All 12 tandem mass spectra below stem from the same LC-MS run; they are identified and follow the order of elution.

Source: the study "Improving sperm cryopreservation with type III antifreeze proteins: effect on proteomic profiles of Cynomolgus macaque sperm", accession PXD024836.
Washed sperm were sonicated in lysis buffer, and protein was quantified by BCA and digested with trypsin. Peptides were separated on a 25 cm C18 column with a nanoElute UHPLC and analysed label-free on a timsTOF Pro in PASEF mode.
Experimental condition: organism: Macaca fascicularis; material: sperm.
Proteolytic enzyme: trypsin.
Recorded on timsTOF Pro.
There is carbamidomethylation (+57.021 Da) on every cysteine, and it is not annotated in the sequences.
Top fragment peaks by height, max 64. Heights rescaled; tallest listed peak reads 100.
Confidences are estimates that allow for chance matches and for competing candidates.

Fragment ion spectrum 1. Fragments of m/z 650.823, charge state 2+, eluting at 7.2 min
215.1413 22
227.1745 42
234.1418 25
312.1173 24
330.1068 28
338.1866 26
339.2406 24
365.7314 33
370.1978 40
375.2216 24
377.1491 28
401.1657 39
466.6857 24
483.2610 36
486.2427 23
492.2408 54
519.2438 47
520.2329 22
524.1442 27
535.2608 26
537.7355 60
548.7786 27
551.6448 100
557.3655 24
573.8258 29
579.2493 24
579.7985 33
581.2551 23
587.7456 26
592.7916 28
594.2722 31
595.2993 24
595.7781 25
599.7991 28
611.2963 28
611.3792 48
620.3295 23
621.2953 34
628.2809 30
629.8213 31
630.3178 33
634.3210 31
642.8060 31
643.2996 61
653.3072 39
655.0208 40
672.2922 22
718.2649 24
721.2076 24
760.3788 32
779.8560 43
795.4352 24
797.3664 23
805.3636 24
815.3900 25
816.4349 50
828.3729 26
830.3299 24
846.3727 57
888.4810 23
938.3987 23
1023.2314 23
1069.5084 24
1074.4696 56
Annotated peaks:
ion	m/z
b2	227.1745
y2	234.1418
y9^2	537.7355
y5	581.2551
y7-H2O	828.3729
y7	846.3727
y9	1074.4696
Possible identities:
1. LIVEHQESMSK, probability 90%
Mods: none | Backbone bonds with an ion: 4 of 10 | Measured neutral mass: 1299.631 Da

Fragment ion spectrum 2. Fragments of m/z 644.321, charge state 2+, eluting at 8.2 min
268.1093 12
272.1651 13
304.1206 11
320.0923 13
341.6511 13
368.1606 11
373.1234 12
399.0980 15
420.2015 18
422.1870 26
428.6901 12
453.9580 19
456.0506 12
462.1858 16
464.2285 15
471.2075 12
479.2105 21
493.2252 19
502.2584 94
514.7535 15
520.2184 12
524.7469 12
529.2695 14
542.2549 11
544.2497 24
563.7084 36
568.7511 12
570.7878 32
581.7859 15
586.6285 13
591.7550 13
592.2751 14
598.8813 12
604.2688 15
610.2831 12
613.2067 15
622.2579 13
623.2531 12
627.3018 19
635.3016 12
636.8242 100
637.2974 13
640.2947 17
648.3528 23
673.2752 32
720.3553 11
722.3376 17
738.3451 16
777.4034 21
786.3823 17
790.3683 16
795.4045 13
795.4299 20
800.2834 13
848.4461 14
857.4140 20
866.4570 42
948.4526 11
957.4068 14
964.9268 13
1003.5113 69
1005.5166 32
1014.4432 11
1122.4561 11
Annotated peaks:
ion	m/z
b3	422.1870
b8^2	479.2105
b4	493.2252
y9^2	502.2584
y10^2	570.7878
b5	640.2947
y6	648.3528
y7-H2O	777.4034
y7	795.4299
y8-H2O	848.4461
y8	866.4570
b8	957.4068
y9	1003.5113
Possible identities:
1. FHHAFSTEIAK, probability 99%
Mods: none | Backbone bonds with an ion: 6 of 10 | Measured neutral mass: 1286.627 Da

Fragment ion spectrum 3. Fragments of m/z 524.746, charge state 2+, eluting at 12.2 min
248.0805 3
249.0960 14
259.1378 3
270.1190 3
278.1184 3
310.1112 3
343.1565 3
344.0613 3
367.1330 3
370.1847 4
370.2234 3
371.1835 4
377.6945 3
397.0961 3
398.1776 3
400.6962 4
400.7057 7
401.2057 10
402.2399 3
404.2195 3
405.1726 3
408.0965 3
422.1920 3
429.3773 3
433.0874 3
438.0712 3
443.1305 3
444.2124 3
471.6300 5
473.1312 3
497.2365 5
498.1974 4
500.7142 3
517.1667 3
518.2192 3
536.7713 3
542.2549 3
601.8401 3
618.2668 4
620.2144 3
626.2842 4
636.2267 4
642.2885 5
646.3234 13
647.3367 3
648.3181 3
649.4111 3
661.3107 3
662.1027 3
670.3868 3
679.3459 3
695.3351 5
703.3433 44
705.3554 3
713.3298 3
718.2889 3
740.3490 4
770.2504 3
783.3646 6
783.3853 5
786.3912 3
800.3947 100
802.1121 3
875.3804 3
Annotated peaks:
ion	m/z
b2	249.0960
int(PGGW)	398.1776
y7^2	400.7057
int(PGGWVE)	626.2842
y5	646.3234
y6	703.3433
y7-NH3	783.3646
y7	800.3947
Possible identities:
1. [Gln->pyro-Glu]-QHPGGWVER, probability 90%
Mods: cyclisation to pyroglutamate on the N-terminus | Backbone bonds with an ion: 3 of 8 | Measured neutral mass: 1047.477 Da

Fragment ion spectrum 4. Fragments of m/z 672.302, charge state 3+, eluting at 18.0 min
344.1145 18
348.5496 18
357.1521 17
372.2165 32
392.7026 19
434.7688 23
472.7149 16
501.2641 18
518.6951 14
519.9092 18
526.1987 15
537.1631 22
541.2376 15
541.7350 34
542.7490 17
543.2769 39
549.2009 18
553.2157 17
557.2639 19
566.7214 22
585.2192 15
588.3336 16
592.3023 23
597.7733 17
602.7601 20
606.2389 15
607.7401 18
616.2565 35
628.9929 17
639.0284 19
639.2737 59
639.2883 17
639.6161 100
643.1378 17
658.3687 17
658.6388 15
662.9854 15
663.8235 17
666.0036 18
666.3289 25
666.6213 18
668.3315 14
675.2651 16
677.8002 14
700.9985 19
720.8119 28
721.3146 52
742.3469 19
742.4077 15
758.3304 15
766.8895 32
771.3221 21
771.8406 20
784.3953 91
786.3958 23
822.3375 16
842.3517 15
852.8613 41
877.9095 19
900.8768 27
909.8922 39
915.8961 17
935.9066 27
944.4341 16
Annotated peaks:
ion	m/z
y3	372.2165
y6^2	392.7026
y7^2	472.7149
y4	501.2641
y8^2	541.2376
b5-H2O	557.2639
b11-NH3^2	607.7401
b11^2	616.2565
prec-NH3^3	666.6213
y12^2	720.8119
y6	784.3953
b14^2	822.3375
y14^2	852.8613
y15-H2O^2	900.8768
y15^2	909.8922
y7	944.4341
Possible identities:
1. VPNYTSGSQHCPWEPQK, probability 99%
Mods: only the fixed ones | Backbone bonds with an ion: 8 of 16 | Measured neutral mass: 2013.884 Da

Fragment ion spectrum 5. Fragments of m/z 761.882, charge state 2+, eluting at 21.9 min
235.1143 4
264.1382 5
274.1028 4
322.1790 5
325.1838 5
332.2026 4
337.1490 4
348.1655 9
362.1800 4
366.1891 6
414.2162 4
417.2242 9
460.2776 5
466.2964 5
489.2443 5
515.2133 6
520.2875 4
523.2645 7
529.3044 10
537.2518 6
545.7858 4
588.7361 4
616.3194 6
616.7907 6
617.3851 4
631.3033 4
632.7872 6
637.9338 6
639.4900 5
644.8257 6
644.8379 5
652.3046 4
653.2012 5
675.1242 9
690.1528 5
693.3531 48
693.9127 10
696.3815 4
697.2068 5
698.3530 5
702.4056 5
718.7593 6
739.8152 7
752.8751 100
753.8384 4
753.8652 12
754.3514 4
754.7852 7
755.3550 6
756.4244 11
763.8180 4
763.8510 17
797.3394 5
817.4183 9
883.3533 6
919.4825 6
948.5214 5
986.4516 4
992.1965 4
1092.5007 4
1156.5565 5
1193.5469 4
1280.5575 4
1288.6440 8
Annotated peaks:
ion	m/z
b2	235.1143
a3	264.1382
y5	529.3044
y11^2	616.3194
b12^2	631.3033
y12^2	644.8379
y13^2	693.3531
prec-H2O^2	752.8751
y7	756.4244
y8	919.4825
y12	1288.6440
Possible identities:
1. HPGPNTYNILPGSR, probability 90%
Mods: none | Backbone bonds with an ion: 7 of 13 | Measured neutral mass: 1521.749 Da

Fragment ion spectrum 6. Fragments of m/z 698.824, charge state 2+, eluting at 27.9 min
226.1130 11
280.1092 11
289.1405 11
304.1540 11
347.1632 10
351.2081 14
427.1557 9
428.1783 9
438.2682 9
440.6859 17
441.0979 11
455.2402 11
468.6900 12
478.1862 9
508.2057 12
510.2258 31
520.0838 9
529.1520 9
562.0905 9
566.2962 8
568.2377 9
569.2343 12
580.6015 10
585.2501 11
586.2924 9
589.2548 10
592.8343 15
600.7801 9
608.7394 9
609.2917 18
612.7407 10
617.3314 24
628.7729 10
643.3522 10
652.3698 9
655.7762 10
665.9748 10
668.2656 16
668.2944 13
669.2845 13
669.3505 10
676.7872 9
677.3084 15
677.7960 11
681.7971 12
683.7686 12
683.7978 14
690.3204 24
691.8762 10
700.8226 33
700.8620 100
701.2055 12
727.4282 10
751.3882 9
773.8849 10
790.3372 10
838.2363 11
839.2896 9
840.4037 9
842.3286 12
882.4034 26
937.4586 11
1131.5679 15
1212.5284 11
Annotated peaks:
ion	m/z
y3	347.1632
y4	510.2258
y5	609.2917
y7	882.4034
Possible identities:
1. ALNDTCLVYDGR, probability 90%
Mods: only the fixed ones | Backbone bonds with an ion: 4 of 11 | Measured neutral mass: 1395.633 Da

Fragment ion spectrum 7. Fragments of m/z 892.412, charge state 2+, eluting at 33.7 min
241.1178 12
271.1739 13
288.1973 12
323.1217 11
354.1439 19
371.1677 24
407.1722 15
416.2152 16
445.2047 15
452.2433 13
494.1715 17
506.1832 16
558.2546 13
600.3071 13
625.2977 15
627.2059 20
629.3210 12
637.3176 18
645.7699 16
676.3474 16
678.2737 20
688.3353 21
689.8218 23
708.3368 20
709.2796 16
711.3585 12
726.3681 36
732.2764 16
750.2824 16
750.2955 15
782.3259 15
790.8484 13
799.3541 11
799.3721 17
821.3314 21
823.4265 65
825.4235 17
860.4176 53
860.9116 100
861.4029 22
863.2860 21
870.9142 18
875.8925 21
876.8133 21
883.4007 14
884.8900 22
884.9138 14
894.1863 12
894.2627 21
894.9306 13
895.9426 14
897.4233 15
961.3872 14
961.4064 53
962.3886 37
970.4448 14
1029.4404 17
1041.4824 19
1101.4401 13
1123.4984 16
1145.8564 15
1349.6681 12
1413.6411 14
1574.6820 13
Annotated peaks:
ion	m/z
y2-NH3	271.1739
y2	288.1973
b3	371.1677
y5	629.3210
y6	726.3681
y15-NH3^2	790.8484
y15^2	799.3721
y7	823.4265
prec-CH4SO^2	860.4176
prec-CH4SO^2 M+1	860.9116
prec-H2O^2	883.4007
b9	961.4064
y8	970.4448
y9	1041.4824
y13	1413.6411
Possible identities:
1. WPSPSSTAM[Oxidation]PPPEDLR, probability 90%
Mods: oxidation on M9 | Backbone bonds with an ion: 8 of 15 | Measured neutral mass: 1782.809 Da

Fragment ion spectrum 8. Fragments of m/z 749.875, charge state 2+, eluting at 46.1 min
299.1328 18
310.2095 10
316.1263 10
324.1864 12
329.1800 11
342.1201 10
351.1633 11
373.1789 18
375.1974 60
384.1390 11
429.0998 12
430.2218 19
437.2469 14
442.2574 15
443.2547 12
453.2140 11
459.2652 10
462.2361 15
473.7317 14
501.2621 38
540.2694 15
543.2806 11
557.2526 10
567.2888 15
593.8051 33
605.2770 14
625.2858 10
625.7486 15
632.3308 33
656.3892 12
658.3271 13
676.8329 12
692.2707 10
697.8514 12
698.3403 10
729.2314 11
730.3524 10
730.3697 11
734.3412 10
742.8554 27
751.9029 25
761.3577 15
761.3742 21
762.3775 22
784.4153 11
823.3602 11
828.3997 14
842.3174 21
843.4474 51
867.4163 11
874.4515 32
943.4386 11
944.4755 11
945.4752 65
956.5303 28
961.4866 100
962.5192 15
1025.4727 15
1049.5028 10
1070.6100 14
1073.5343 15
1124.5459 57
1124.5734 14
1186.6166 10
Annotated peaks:
ion	m/z
b3	375.1974
b5	625.2858
y6	632.3308
y7	761.3742
b7	867.4163
y8	874.4515
y9	961.4866
y10	1124.5459
Possible identities:
1. NFLYSLESSPSVR, probability 90%
Mods: none | Backbone bonds with an ion: 5 of 12 | Measured neutral mass: 1497.735 Da

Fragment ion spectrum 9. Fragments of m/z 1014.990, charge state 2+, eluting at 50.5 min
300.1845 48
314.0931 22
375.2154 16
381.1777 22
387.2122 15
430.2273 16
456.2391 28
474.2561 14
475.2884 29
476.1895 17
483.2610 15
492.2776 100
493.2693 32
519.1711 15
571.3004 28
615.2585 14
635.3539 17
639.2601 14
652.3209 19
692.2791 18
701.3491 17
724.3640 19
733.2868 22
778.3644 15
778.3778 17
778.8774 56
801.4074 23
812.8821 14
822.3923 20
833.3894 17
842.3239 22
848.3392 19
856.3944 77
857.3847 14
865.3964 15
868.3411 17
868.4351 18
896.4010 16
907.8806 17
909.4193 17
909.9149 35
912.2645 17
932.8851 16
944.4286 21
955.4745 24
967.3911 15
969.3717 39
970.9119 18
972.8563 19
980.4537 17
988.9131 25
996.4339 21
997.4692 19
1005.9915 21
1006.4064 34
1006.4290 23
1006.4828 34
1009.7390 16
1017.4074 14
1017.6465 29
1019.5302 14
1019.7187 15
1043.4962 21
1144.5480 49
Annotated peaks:
ion	m/z
b5-H2O	456.2391
b5	474.2561
y4	492.2776
b6	571.3004
y5	652.3209
y14^2	778.3778
y15-H2O^2	812.8821
y7	856.3944
y16^2	865.3964
b9-H2O	868.4351
y8	955.4745
prec-H2O^2	1005.9915
prec-NH3^2	1006.4828
Possible identities:
1. VISSSPVDTTSVGFCPTFK, probability 90%
Mods: only the fixed ones | Backbone bonds with an ion: 7 of 18 | Measured neutral mass: 2027.965 Da

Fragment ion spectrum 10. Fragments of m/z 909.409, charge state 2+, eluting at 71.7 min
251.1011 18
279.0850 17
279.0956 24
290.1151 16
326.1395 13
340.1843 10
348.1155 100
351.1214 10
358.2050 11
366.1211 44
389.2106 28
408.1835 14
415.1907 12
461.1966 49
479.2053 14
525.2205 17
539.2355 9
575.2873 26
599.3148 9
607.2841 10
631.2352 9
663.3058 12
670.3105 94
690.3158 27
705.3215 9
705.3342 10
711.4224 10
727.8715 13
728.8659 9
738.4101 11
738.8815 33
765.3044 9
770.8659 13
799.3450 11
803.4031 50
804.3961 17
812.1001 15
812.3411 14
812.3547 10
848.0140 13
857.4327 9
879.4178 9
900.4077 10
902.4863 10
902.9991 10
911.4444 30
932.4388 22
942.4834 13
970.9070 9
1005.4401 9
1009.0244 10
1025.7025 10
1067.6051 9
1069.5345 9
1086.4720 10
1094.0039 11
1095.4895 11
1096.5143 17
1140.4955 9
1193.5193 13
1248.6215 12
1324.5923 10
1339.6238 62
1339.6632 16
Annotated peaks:
ion	m/z
a2	251.1011
b2	279.0956
b3-H2O	348.1155
b3	366.1211
y3	389.2106
int(IDW)	415.1907
b4-H2O	461.1966
b4	479.2053
y4	575.2873
y10^2	670.3105
y5	690.3158
b6-H2O	705.3215
y6	803.4031
prec-H2O^2	900.4077
y7	932.4388
y8	1095.4895
y10	1339.6238
Possible identities:
1. DYSLPFYEIDWNQK, probability 99%
Mods: none | Backbone bonds with an ion: 9 of 13 | Measured neutral mass: 1816.803 Da

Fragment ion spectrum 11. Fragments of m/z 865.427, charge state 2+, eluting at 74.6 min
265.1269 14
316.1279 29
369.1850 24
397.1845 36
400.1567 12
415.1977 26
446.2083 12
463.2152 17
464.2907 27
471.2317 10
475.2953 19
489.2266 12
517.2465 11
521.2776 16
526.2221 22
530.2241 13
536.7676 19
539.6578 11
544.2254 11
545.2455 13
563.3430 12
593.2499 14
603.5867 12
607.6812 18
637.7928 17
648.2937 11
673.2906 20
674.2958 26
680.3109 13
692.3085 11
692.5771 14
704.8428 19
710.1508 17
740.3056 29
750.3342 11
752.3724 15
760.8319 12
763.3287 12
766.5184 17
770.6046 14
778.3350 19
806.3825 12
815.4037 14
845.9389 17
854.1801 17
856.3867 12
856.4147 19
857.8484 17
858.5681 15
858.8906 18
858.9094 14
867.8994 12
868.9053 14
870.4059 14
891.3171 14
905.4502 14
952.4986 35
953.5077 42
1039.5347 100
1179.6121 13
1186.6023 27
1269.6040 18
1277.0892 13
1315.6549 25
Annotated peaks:
ion	m/z
b2	316.1279
b3-H2O	397.1845
b3	415.1977
int(VEFS)	463.2152
y4	464.2907
b4-H2O	526.2221
y5	563.3430
b5-H2O	673.2906
b6	778.3350
prec-H2O^2	856.4147
y8	952.4986
y9	1039.5347
y10	1186.6023
y11	1315.6549
Possible identities:
1. EWVEFSPYEVGFLK, probability 90%
Mods: none | Backbone bonds with an ion: 7 of 13 | Measured neutral mass: 1728.839 Da

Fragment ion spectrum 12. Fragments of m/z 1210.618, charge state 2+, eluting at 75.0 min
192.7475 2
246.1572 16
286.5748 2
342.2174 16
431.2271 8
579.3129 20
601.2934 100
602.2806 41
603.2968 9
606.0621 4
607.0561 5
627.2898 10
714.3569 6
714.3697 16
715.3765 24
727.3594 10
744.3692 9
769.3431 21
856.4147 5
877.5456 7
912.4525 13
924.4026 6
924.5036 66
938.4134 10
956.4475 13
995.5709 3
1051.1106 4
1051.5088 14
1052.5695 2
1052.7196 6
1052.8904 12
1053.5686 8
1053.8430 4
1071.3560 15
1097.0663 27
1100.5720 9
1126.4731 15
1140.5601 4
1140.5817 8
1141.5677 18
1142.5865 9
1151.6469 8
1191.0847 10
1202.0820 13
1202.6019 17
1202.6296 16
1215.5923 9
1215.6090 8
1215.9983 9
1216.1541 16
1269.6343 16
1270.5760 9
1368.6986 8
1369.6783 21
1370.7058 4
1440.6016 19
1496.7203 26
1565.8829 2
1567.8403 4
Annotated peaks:
ion	m/z
y2	246.1572
b6-H2O	579.3129
y5	601.2934
y6	714.3697
y8	924.5036
b9	956.4475
y9	1052.5695
b11	1140.5817
y10	1151.6469
b12	1269.6343
b13	1368.6986
b14	1496.7203
y14	1565.8829
Possible identities:
1. VEPATVEETLAEVQPLLPEEAR, probability 90%
Mods: none | Backbone bonds with an ion: 9 of 21 | Measured neutral mass: 2419.221 Da